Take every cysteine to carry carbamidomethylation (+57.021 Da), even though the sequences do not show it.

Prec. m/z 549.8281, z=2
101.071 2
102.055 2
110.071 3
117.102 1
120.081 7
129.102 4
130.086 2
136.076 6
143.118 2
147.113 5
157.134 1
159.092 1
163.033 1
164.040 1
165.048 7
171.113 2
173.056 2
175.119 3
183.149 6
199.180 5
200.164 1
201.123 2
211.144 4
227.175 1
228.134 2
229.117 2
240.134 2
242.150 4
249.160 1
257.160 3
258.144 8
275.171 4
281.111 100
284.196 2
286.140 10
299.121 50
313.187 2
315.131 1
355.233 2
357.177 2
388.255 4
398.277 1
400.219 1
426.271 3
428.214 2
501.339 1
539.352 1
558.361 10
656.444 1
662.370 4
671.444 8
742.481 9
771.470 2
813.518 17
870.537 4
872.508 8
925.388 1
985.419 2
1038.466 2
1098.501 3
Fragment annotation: 147.11 (y1+ +K), 275.17 (y2+ +Q), 388.26 (y3+ +L), 501.34 (y4+ +L), 558.36 (y5+ +G), 671.44 (y6+ +L), 742.48 (y7+ +A), 813.52 (y8+ +A), 173.06 (b2+ +DG), 286.14 (b3+ +I), 357.18 (b4+ +A), 428.21 (b5+ +A), 129.10 (y1-H2O+), 130.09 (y1-NH3+), 257.16 (y2-H2O+), 258.14 (a3+), 400.22 (a5+), 242.15 (internal-GIA), 284.20 (internal-LGL), 313.19 (internal-GIAA), 355.23 (internal-LLQ), 101.07 (Imm-Q)
Rank 1: DGIAALGLLQK
Assignment confidence: 0.99
Molecular formula: C49H87N13O15 | Monoisotopic mass: 1097.6445 Da | Intensity explained: 29% | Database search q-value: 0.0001 | Protein match: CCR4-NOT transcription complex subunit 1 (cnot1, A1A5H6) | Position in protein: 1653-1663

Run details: The sample analysed here came from Danio rerio. Recorded for this sample: material: larval heads. Proteins were subjected to digestion with trypsin. Instrument of acquisition: Q Exactive. These are deconvoluted peaks, so an ion of higher charge, the precursor included, can appear at its 1+ m/z.